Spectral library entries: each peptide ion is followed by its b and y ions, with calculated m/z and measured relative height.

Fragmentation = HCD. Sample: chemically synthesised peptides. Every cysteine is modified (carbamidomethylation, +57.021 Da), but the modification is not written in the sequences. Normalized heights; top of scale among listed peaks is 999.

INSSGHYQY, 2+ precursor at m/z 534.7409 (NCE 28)
182.08  225 y1; 228.13  456 b2; 310.14  31 y2;
315.17  54 b3; 380.17  53 b7^2; 444.20  45 b8^2;
473.20  41 y3; 478.20  27 y8^2; 596.28  42 b6;
610.26  54 y4; 667.28  133 y5; 754.32  182 y6;
759.34  59 b7; 841.35  999 y7; 887.40  113 b8;
955.39  804 y8

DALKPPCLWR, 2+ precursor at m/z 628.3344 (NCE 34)
175.12  31 y1; 187.07  85 b2; 300.16  33 b3;
361.20  5 y2; 366.19  20 y5^2; 414.71  162 y6^2;
478.76  46 y7^2; 525.30  9 b5; 634.31  8 y4;
731.37  106 y5; 828.42  999 y6; 956.51  69 y7;
1069.60  7 y8

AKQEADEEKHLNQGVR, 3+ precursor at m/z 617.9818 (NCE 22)
200.14  327 b2; 412.23  258 y7^2; 476.28  170 y8^2;
540.80  165 y9^2; 583.78  83 b10^2; 605.32  170 y10^2;
640.32  142 b11^2; 698.35  142 y12^2; 762.87  527 y13^2;
823.45  103 y7; 826.90  999 y14^2; 839.41  227 b15^2;
1029.48  88 b9

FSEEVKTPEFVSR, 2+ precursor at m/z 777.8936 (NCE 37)
175.12  168 y1; 235.11  209 b2; 262.15  73 y2;
361.22  51 y3; 364.15  134 b3; 367.70  17 y6^2;
418.22  14 y7^2; 482.27  14 y8^2; 493.19  229 b4;
508.29  250 y4; 637.33  23 y5; 704.36  43 y12^2;
734.38  999 y6; 821.40  55 b7; 835.43  729 y7;
963.53  865 y8; 1062.59  309 y9; 1191.64  145 y10;
1320.68  75 y11; 1407.71  16 y12

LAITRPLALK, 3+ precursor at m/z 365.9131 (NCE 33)
147.11  999 y1; 185.13  403 b2; 260.20  311 y2;
326.71  86 b6^2; 331.23  102 y3; 349.24  18 y6^2;
399.76  300 y7^2; 444.32  18 y4; 456.31  727 y8^2;
491.82  910 y9^2; 541.37  112 y5; 555.36  16 b5;
652.41  721 b6; 697.47  68 y6; 765.50  258 b7;
798.52  345 y7; 836.54  340 b8

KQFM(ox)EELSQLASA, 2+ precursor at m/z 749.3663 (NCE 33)
177.09  666 y2; 248.12  135 y3; 257.16  47 b2;
361.21  39 y4; 404.23  71 b3; 405.18  296 b6^2;
461.72  260 b7^2; 505.24  320 b8^2; 551.26  120 b4;
569.27  224 b9^2; 625.81  247 b10^2; 661.33  24 b11^2;
680.31  146 b5; 809.35  637 b6; 922.43  618 b7;
1009.47  285 b8; 1137.52  999 b9; 1250.61  148 b10;
1321.65  59 b11

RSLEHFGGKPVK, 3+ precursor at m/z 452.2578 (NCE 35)
147.11  571 y1; 312.17  677 b5^2; 343.23  376 y3;
357.22  127 b3; 366.72  97 y7^2; 414.21  123 b7^2;
486.27  999 b4; 506.77  441 b9^2; 555.30  143 b10^2;
585.37  498 y6; 604.83  196 b11^2; 623.33  544 b5;
732.44  282 y7; 884.44  99 b8; 1012.53  77 b9

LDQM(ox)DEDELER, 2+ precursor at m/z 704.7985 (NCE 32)
175.12  420 y1; 229.12  263 b2; 304.16  240 y2;
357.18  280 b3; 417.25  330 y3; 504.21  54 b4;
526.71  59 y8^2; 546.29  391 y4; 590.74  87 y9^2;
661.32  592 y5; 790.36  424 y6; 905.38  999 y7;
1052.42  492 y8; 1180.48  79 y9; 1295.51  139 y10

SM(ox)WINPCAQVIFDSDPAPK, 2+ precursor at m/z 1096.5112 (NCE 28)
235.07  431 b2; 244.17  276 y2; 315.20  27 y3;
412.26  599 y4; 421.15  853 b3; 527.28  43 y5;
534.24  450 b4; 614.31  130 y6; 648.28  340 b5;
729.34  186 y7; 772.87  346 y14^2; 829.90  184 y15^2;
876.41  395 y8; 979.48  124 y17^2; 989.49  345 y9;
1088.56  248 y10; 1104.46  41 b9; 1203.53  72 b10;
1216.62  176 y11; 1287.66  104 y12; 1316.61  63 b11;
1447.69  95 y13; 1544.74  999 y14; 1658.78  262 y15

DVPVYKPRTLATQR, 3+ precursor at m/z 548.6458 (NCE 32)
175.12  32 y1; 215.10  57 b2; 312.16  11 b3;
404.23  3 y3; 471.78  92 y8^2; 475.26  5 y4;
535.83  76 y9^2; 588.35  5 y5; 617.36  725 y10^2;
666.89  299 y11^2; 689.39  9 y6; 715.42  999 y12^2;
764.95  3 y13^2

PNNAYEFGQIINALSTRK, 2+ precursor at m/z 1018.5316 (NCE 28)
212.10  297 b2; 303.21  81 y2; 326.15  477 b3;
397.18  784 b4; 404.26  159 y3; 491.29  644 y4;
560.25  475 b5; 604.38  290 y5; 675.41  215 y6;
689.29  481 b6; 789.46  684 y7; 820.44  36 y14^2;
836.36  300 b7; 855.96  108 y15^2; 893.38  94 b8;
902.54  692 y8; 912.98  542 y16^2; 945.48  214 b17^2;
970.01  338 y17^2; 1015.63  492 y9; 1021.44  199 b9;
1134.52  270 b10; 1143.68  236 y10; 1200.71  999 y11;
1247.61  145 b11; 1347.77  817 y12; 1361.65  41 b12;
1432.69  35 b13; 1476.82  436 y13; 1639.88  219 y14;
1710.92  46 y15